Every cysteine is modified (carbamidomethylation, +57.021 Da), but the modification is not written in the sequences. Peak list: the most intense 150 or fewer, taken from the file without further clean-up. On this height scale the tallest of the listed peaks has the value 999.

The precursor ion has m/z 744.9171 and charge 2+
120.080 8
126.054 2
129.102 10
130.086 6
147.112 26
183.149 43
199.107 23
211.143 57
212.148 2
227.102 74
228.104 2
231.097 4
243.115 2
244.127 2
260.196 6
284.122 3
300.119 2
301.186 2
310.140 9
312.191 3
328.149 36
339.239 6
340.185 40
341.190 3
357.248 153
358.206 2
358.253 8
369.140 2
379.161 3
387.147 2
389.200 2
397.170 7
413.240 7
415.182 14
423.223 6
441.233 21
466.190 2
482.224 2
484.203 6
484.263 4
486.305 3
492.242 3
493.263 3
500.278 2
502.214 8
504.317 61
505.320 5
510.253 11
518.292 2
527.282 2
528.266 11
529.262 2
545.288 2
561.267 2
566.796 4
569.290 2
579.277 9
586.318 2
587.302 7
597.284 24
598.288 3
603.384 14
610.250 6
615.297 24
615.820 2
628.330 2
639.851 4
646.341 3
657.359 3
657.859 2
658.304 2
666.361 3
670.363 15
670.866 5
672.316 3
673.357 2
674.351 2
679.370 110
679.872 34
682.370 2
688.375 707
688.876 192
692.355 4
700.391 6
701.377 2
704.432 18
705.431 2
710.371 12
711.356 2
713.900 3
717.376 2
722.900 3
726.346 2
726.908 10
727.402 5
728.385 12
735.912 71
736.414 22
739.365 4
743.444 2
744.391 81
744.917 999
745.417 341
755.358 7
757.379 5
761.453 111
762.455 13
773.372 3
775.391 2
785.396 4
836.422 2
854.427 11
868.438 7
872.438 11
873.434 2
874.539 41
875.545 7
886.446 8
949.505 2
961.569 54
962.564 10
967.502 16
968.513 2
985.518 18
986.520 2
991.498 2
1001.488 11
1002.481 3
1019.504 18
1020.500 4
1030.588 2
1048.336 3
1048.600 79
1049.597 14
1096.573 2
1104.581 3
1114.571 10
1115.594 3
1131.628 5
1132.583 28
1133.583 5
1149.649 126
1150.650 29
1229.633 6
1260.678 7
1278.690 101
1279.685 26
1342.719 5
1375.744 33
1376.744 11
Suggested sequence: IPETSSLGTVFPLK (0.99)
Formula: C69H113N15O21
Theoretical neutral mass: 1487.8235 Da
Mass error: -2.6 ppm
Share of listed intensity explained: 92%
Cleavages seen: 13 of 13
Observed mass: 1487.820 Da
Fragment annotation: immonium F = 120.080 | y(1)-H2O+ = 129.102 | y(1)-NH3+ = 130.086 | y(1)+ = 147.112 | a(2)+ = 183.149 | internal-PE-CO = 199.107 | b(2)+ = 211.143 | b(2)+ isotope = 212.148 | internal-PE = 227.102 | internal-PE isotope = 228.104 | internal-ET = 231.097 | y(2)+ = 260.196 | internal-PET-H2O = 310.140 | a(3)+ = 312.191 | internal-PET = 328.149 | y(3)-H2O+ = 339.239 | b(3)+ = 340.185 | b(3)+ isotope = 341.190 | y(3)+ = 357.248 | y(3)+ isotope = 358.253 | internal-TSSL = 389.200 | a(4)+ = 413.240 | internal-PETS = 415.182 | b(4)-H2O+ = 423.223 | b(4)+ = 441.233 | y(4)-H2O+ = 486.305 | internal-PETSS = 502.214 | y(4)+ = 504.317 | y(4)+ isotope = 505.320 | b(5)-H2O+ = 510.253 | b(5)+ = 528.266 | a(6)+ = 587.302 | b(6)-H2O+ = 597.284 | b(6)-H2O+ isotope = 598.288 | y(5)+ = 603.384 | b(6)+ = 615.297 | y(12)++ = 639.851 | y(13)-H2O++ = 679.370 | y(13)-H2O++ isotope = 679.872 | y(13)++ = 688.375 | y(13)++ isotope = 688.876 | y(6)+ = 704.432 | y(6)+ isotope = 705.431 | b(7)-H2O+ = 710.371 | b(7)+ = 728.385 | precursor-H2O++ = 735.912 | precursor-H2O++ isotope = 736.414 | precursor++ = 744.917 | precursor++ isotope = 745.417 | y(7)+ = 761.453 | y(7)+ isotope = 762.455 | b(8)+ = 785.396 | b(9)-H2O+ = 868.438 | y(8)+ = 874.539 | y(8)+ isotope = 875.545 | b(9)+ = 886.446 | y(9)+ = 961.569 | y(9)+ isotope = 962.564 | b(10)-H2O+ = 967.502 | b(10)-H2O+ isotope = 968.513 | b(10)+ = 985.518 | b(10)+ isotope = 986.520 | y(10)-H2O+ = 1030.588 | y(10)+ = 1048.600 | y(10)+ isotope = 1049.597 | b(11)-H2O+ = 1114.571 | y(11)-H2O+ = 1131.628 | b(11)+ = 1132.583 | b(11)+ isotope = 1133.583 | y(11)+ = 1149.649 | y(11)+ isotope = 1150.650 | b(12)+ = 1229.633 | y(12)-H2O+ = 1260.678 | y(12)+ = 1278.690 | y(12)+ isotope = 1279.685 | b(13)+ = 1342.719 | y(13)+ = 1375.744 | y(13)+ isotope = 1376.744

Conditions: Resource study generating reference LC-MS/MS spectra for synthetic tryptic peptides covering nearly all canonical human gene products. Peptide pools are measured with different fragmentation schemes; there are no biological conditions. Sample conditions: run type: standard. Peptides were fragmented with HCD. These are synthetic peptides, not a digest.